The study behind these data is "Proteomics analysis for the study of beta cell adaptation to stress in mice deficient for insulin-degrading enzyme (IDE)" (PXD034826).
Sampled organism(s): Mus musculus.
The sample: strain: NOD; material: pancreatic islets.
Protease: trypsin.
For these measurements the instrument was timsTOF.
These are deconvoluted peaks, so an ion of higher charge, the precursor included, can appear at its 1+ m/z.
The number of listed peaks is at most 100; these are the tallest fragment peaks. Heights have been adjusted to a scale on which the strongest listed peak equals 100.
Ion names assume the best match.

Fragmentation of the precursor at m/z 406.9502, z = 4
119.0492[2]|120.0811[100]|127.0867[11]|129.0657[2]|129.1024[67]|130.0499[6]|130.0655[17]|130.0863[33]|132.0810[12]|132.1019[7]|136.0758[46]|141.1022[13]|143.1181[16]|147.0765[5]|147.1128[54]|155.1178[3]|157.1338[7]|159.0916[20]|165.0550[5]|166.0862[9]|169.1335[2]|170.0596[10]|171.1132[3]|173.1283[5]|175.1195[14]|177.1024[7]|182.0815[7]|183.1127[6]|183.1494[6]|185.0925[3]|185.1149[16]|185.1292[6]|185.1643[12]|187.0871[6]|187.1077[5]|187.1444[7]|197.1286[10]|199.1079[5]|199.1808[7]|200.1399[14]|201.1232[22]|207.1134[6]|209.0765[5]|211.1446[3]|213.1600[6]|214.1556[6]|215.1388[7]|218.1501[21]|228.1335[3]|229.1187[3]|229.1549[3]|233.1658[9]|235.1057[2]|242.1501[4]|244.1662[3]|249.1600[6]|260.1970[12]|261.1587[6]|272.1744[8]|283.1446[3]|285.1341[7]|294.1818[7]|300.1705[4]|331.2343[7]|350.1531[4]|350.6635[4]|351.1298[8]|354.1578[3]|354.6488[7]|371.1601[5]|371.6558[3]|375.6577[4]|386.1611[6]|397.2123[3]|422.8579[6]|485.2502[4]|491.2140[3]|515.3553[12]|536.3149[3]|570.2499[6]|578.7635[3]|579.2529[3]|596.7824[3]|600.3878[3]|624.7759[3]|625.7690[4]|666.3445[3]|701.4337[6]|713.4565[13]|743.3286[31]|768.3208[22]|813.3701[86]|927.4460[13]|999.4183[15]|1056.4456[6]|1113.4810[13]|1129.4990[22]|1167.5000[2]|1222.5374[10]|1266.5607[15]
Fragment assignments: 147.1128 is y1 +K, 218.1501 is y2 +A, 331.2343 is y3 +I, 596.7824 is y11(2+), 999.4183 is b8, 1056.4456 is b9 +G, 129.1024 is y1-H2O, 130.0863 is y1-NH3, 200.1399 is y2-H2O, 201.1232 is y2-NH3, 120.0811 is immonium F, 159.0916 is immonium W
Interpretation: VWFVSNIDGTHIAK and a calcium ion in place of two protons (+37.947 Da), position not fixed by the fragments, 40%
Neutral mass: 1623.772 Da